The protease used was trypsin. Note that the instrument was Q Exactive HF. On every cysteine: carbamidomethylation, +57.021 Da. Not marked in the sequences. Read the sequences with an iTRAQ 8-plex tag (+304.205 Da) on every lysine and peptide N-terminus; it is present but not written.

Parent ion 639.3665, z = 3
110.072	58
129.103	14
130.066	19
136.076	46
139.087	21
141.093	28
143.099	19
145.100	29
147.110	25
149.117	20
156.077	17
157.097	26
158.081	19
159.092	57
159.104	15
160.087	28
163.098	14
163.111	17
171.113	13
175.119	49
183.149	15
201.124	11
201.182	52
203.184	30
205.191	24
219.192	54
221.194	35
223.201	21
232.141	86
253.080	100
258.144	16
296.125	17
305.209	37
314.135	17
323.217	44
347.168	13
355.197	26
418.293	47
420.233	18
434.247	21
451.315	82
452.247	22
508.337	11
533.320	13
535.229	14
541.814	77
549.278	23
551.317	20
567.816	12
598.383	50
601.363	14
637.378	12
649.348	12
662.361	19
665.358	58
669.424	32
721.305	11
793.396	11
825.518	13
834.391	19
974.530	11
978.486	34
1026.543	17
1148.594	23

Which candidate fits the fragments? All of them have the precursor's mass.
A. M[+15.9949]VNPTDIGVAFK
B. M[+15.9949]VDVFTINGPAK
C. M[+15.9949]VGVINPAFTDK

A (M[+15.9949]VNPTDIGVAFK).

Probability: 99%
Matched peaks: 451.315 = y1, 452.247 = b1, 551.317 = b2, 598.383 = y2, 601.363 = b3-CH4SO, 665.358 = b3, 669.424 = y3, 825.518 = y5, 978.486 = b6, 1148.594 = b8